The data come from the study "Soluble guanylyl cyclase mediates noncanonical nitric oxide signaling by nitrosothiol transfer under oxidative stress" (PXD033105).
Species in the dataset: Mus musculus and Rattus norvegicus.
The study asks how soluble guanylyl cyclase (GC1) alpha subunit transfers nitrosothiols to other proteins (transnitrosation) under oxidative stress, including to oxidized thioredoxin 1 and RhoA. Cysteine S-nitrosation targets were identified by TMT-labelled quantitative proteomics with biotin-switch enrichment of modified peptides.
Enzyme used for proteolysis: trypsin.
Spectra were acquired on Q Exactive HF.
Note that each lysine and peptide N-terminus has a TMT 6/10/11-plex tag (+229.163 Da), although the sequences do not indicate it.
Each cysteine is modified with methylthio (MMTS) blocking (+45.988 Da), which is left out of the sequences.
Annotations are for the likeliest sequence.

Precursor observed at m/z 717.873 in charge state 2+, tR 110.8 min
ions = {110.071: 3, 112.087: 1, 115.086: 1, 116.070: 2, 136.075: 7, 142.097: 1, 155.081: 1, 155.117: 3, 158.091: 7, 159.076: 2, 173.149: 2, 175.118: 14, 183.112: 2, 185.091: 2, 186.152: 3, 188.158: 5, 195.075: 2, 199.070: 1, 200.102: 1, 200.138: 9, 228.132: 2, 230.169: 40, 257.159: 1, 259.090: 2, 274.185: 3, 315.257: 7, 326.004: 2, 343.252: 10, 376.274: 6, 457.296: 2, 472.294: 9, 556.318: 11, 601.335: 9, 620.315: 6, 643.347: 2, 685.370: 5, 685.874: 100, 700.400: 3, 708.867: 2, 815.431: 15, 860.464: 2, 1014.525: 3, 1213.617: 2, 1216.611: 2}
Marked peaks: y1 175.118; y2 274.185; y5 620.315; b1 343.252; b2 472.294; b3 601.335; b4 700.400; b5 815.431; b7 1014.525; y1-NH3 158.091; y2-NH3 257.159; y5-CH4SO 556.318; a1 315.257; prec-CH4SO++ 685.874; prec-H2O++ 708.867; imm(R-NH3) 112.087; tag ion 230.169
Putative peptide: IEEVDAQM[+15.9949]VR
Posterior probability: 99%
Formula: C57[13C]4H104N15[15N]O21S; Intensity explained: 76%; Bonds covered: 8 of 9; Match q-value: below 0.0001; Precursor neutral mass: 1433.731 Da; Order not fixed by the main ion series: A6-Q7